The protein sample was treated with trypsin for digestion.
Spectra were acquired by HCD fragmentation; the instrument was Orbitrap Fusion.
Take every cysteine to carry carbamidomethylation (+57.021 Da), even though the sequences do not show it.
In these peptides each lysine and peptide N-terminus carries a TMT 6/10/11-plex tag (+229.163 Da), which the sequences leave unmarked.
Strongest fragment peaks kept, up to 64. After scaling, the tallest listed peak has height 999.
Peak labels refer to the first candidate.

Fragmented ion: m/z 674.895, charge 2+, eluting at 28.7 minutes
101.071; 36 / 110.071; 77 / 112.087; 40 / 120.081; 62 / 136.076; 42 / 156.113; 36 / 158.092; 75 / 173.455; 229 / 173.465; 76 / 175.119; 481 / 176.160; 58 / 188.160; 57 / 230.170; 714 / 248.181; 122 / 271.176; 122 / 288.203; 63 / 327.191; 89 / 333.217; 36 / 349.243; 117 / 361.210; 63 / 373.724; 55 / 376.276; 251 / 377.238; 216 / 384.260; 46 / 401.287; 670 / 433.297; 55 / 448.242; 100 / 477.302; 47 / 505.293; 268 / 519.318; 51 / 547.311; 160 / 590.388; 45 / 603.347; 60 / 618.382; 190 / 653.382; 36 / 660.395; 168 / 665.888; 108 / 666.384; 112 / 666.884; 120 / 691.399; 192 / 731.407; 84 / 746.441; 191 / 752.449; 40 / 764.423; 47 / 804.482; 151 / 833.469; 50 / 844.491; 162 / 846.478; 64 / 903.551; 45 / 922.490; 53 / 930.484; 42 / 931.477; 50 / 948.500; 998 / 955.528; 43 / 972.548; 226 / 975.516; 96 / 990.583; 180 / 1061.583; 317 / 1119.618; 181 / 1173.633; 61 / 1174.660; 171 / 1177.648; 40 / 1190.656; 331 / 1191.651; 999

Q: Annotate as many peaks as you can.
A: 948.500 is b(6), 230.170 is intact tag, 401.287 is y(3), 175.119 is y(1), 1061.583 is b(7), 505.293 is b(2), 972.548 is y(8), 377.238 is b(1), 746.441 is b(4), 618.382 is b(3), 1174.660 is b(8), 844.491 is y(7), 271.176 is y(2)-17, 666.884 is precursor-17^2 iso1, 349.243 is a(1), 666.384 is precursor-17^2, 665.888 is precursor-18^2, 731.407 is y(6), 158.092 is y(1)-17, 288.203 is y(2), 120.081 is Imm-F, 603.347 is y(5), 931.477 is b(6)-17, 833.469 is b(5), 477.302 is a(2), 384.260 is y(3)-17, 590.388 is a(3), 955.528 is y(8)-17, 930.484 is b(6)-18, 112.087 is Imm-R-17, 101.071 is Imm-Q

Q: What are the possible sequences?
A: FQLQSDLLR
Conf.: confident, 99%
Competing matches: none

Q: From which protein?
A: Galactose mutarotase (GALM, Q96C23), residues 22 to 30.